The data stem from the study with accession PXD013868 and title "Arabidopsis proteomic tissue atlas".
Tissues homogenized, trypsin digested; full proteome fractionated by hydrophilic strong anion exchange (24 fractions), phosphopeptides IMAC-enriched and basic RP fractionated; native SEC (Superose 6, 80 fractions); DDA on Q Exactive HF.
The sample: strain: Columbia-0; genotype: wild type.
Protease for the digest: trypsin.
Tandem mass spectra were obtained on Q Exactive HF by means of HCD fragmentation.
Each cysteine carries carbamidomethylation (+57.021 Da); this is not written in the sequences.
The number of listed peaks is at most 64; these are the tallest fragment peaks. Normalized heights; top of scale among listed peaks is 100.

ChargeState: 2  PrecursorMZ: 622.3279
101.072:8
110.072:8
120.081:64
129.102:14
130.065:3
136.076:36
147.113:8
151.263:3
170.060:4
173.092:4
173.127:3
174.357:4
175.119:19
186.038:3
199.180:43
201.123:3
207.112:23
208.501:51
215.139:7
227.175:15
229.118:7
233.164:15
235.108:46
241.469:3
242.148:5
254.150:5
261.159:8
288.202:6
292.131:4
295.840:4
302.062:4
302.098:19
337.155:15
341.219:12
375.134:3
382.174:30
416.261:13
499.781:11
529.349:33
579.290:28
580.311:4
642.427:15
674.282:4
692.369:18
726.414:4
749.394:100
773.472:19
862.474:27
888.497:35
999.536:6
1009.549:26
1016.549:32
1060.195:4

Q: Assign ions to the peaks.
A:
imm(F)	120.081
imm(Y)	136.076
y1	175.119
a2	207.112
internal-FI-CO	233.164
b2	235.108
internal-FI	261.159
internal-IGLG	341.219
b3	382.174
y5	579.290
y6	692.369
y7	749.394
y8	862.474
y9	1009.549

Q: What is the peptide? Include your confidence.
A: YAFIGLGFAER [confident, 99%]

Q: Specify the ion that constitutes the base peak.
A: Identity of m/z 749.394: y7 - the last 7 residues (GLGFAER), charge 1+.

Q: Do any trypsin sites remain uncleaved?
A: None were missed.

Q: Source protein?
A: Uncharacterized protein At1g03900 (At1g03900, Q681Q7), residues 109 to 119.

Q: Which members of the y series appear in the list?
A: y1, y5, y6, y7, y8 and y9.